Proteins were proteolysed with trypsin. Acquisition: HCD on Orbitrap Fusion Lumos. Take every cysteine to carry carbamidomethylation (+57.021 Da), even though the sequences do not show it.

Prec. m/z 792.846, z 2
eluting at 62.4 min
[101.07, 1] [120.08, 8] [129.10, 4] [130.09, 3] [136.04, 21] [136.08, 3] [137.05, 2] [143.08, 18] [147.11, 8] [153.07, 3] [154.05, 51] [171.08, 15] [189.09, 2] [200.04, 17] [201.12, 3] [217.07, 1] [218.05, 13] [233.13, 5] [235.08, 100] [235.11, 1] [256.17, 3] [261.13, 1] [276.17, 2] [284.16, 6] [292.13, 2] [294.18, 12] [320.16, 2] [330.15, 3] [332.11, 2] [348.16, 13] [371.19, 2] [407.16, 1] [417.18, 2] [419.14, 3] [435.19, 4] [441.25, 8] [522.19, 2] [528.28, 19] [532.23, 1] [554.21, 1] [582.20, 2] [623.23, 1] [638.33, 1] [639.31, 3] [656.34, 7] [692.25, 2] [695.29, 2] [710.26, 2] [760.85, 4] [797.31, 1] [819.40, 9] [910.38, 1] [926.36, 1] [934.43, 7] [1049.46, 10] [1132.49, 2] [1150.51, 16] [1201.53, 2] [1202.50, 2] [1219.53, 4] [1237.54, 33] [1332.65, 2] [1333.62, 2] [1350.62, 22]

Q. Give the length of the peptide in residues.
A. The peptide is 13 residues long.

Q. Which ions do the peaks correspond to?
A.
| m/z | ion |
|---|---|
| 147.11 | y1 |
| 294.18 | y2 |
| 441.25 | y3 |
| 528.28 | y4 |
| 656.34 | y5 |
| 819.40 | y6 |
| 934.43 | y7 |
| 1049.46 | y8 |
| 1150.51 | y9 |
| 1237.54 | y10 |
| 1350.62 | y11 |
| 235.08 | b2 |
| 348.16 | b3 |
| 435.19 | b4 |
| 129.10 | y1-H2O |
| 130.09 | y1-NH3 |
| 276.17 | y2-H2O |
| 638.33 | y5-H2O |
| 639.31 | y5-NH3 |
| 1132.49 | y9-H2O |
| 1219.53 | y10-H2O |
| 171.08 | b2-CH4SO |
| 217.07 | b2-H2O |
| 284.16 | b3-CH4SO |
| 330.15 | b3-H2O |
| 371.19 | b4-CH4SO |
| 417.18 | b4-H2O |
| 320.16 | a3 |
| 760.85 | p-CH4SO++ |
| 189.09 | internal ST |
| 201.12 | internal LS |
| 233.13 | internal M(ox)L-CO |
| 261.13 | internal M(ox)L |
| 292.13 | internal YQ |
| 332.11 | internal TDD |
| 407.16 | internal DYQ |
| 419.14 | internal STDD |
| 101.07 | immonium Q |
| 120.08 | immonium F |
| 136.08 | immonium Y |

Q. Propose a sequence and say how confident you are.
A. {"SM(ox)LSTDDYQSFFK": "99%"}